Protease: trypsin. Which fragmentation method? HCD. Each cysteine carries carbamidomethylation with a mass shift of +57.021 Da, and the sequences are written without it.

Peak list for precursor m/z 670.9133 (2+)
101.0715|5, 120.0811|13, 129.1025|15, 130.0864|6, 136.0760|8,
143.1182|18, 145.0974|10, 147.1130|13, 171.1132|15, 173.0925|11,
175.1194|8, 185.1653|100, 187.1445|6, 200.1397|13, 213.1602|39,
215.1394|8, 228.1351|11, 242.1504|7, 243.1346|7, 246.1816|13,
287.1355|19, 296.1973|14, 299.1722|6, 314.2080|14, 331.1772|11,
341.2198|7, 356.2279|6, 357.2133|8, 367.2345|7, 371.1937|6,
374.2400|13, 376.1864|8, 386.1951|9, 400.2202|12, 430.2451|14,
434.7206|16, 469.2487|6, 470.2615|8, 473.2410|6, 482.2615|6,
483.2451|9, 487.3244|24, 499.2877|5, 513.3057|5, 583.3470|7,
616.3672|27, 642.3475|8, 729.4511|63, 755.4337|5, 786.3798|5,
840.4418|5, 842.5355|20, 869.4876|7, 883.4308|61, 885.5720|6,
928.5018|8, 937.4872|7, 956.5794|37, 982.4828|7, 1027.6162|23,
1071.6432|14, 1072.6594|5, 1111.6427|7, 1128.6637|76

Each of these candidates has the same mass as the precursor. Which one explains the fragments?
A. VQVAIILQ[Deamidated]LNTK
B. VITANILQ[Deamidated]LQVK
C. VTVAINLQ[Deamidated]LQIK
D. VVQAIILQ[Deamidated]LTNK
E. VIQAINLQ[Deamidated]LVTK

Answer: B, VITANILQ[Deamidated]LQVK.

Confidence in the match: almost certain
Ion assignments:
mz,ion
101.0715,imm(Q)
129.1025,y1-18
130.0864,y1-17
145.0974,TA-28 internal
147.1130,y1
173.0925,TA internal
185.1653,a2
187.1445,IT-28 internal
200.1397,NI-28 internal
213.1602,b2
215.1394,IT internal
228.1351,NI internal
242.1504,LQ internal
243.1346,LQ[Deamidated] internal
246.1816,y2
287.1355,TAN internal
296.1973,b3-18
299.1722,ANI internal
314.2080,b3
341.2198,NIL internal
356.2279,y3-18
357.2133,y3-17
367.2345,b4-18
371.1937,Q[Deamidated]LQ internal
374.2400,y3
400.2202,ITAN internal
470.2615,NILQ[Deamidated] internal
482.2615,b5-17
487.3244,y4
499.2877,b5
616.3672,y5
729.4511,y6
842.5355,y7
956.5794,y8
1027.6162,y9
1111.6427,y10-17
1128.6637,y10